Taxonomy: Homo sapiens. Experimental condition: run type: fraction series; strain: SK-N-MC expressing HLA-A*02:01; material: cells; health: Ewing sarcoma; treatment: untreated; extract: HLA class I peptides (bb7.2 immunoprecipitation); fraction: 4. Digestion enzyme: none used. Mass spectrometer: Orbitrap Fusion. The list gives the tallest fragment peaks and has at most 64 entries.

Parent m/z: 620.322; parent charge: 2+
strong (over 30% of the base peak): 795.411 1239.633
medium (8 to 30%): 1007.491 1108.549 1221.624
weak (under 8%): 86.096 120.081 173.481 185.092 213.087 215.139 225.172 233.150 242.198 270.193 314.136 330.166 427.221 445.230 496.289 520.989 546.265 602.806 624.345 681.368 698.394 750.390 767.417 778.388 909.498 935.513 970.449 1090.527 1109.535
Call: RLPEQGNPDTL, 0.99
Modified residues: none | Calculated mass: 1238.6255 Da | Protein: Frizzled-8 (FZD8, Q9H461) | Position in protein: 137-147 | Protein's organism: Homo sapiens | Precursor neutral mass: 1238.629 Da | Residues whose order the peaks leave open: R1-L2, P3-E4, P8-D9
Peaks accounted for:
* 1239.63 = prec
* 795.41 = b7
* 1108.55 = b10
* 1007.49 = b9
* 445.23 = y4
* 767.42 = a7
* 213.09 = int. PD
* 270.19 = b2
* 496.29 = b4
* 233.15 = y2
* 314.14 = int. PDT
* 681.37 = b6
* 427.22 = y4-H2O
* 624.35 = b5
* 778.39 = b7-NH3
* 970.45 = y9
* 546.27 = b10-NH3^2+
* 1090.53 = b10-H2O
* 242.20 = a2
* 215.14 = y2-H2O
* 185.09 = int. PD-CO
* 86.10 = imm L/I
* 330.17 = y3-H2O